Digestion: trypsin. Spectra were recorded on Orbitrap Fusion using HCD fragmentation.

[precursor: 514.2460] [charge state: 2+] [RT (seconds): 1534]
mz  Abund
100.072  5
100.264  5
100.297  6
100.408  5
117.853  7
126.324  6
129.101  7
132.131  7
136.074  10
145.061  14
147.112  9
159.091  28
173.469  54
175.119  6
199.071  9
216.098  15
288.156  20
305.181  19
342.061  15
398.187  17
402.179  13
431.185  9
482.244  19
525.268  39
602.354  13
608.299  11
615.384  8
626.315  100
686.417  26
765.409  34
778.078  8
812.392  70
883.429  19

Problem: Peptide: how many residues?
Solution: 10 residues in total.

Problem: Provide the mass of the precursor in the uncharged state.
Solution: The calculation (m/z − 1.00728) × 2 returns 1026.477 Da.

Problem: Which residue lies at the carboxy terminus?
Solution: Lysine, K.

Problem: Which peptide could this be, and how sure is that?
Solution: {"SGAWTGYTGK": "almost certain"}

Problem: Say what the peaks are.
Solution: 147.11: y1 | 305.18: y3 | 525.27: y5 | 626.32: y6 | 812.39: y7 | 883.43: y8 | 145.06: b2 | 216.10: b3 | 402.18: b4 | 129.10: y1-H2O | 288.16: y3-NH3 | 608.30: y6-H2O | 398.19: y7-NH3++ | 136.07: Y immonium | 159.09: W immonium